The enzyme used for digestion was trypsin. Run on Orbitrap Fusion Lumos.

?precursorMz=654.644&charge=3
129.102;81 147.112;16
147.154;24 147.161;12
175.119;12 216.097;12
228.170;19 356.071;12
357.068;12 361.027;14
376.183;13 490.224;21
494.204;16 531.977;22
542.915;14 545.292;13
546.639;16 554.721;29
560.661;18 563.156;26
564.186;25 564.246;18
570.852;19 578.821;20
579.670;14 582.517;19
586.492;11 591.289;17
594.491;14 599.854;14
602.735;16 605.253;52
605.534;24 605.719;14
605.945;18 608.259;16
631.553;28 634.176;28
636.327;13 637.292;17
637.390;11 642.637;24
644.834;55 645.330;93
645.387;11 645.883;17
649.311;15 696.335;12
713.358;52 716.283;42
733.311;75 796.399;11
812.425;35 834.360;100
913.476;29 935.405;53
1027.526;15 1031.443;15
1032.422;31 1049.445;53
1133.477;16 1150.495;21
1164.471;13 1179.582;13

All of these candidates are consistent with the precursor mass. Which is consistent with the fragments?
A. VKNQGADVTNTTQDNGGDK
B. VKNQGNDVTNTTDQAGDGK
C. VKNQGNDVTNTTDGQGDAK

Candidate A. A count of matched b and y ions gives 14 for A, 3 for B and 2 for C.

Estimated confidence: high, 99%
Annotation:
129.102 → y1-H2O
147.112 → y1
216.097 → internal TN
228.170 → b2
376.183 → y4
490.224 → y5
605.253 → y6
696.335 → b7-NH3
713.358 → b7
716.283 → y7-NH3
733.311 → y7
812.425 → b8
834.360 → y8
913.476 → b9
935.405 → y9
1027.526 → b10
1031.443 → y10-H2O
1032.422 → y10-NH3
1049.445 → y10
1133.477 → y11-NH3
1150.495 → y11